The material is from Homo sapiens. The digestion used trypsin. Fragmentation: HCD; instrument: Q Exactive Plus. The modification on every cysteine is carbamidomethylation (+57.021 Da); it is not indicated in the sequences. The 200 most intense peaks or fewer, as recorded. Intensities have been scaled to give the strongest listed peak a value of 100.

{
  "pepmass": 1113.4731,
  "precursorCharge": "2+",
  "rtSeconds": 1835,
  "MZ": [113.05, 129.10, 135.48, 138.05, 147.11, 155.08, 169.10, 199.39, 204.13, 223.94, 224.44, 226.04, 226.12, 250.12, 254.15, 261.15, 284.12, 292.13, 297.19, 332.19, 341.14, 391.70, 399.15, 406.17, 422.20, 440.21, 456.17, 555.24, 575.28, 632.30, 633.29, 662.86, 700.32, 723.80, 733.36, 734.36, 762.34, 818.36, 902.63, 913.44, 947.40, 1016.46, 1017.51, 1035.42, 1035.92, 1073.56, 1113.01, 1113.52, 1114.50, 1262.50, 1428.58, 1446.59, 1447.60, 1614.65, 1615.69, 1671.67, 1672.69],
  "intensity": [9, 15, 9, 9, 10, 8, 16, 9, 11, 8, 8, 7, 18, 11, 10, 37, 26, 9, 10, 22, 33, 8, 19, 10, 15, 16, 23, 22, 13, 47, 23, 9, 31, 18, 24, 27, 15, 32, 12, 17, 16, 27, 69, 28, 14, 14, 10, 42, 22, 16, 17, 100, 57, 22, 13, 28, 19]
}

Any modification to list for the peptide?
No modification to report.

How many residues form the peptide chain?
Its length is 25 residues.

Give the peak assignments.
147.11,y1
204.13,y2
261.15,y3
332.19,y4
575.28,y7
632.30,y8
818.36,y10
947.40,y11
1262.50,y14
1446.59,y16
723.80,y16(2+)
1035.42,y23(2+)
254.15,b3
440.21,b5
555.24,b6
1428.58,y16-H2O
422.20,b5-H2O
762.34,b9-H2O
129.10,a2
155.08,int(GP)
169.10,int(PA)
226.12,int(GPA)
284.12,int(PAD)
341.14,int(GPAD)
399.15,int(PADD)
456.17,int(PADDG)
633.29,y8 13C
1035.92,y23(2+) 13C
1447.60,y16 13C

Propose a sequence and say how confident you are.
VGPADDGPAPSGEEEGEGGGEAGGK
Estimated confidence: very high, 99%

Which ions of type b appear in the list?
b3, b5 and b6.

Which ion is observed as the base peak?
The peak at m/z 1446.59 comes from y16, that is, the last 16 residues (PSGEEEGEGGGEAGGK), charge 1+.

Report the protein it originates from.
General transcription factor 3C polypeptide 4 (GTF3C4, Q9UKN8), residues 9 to 33.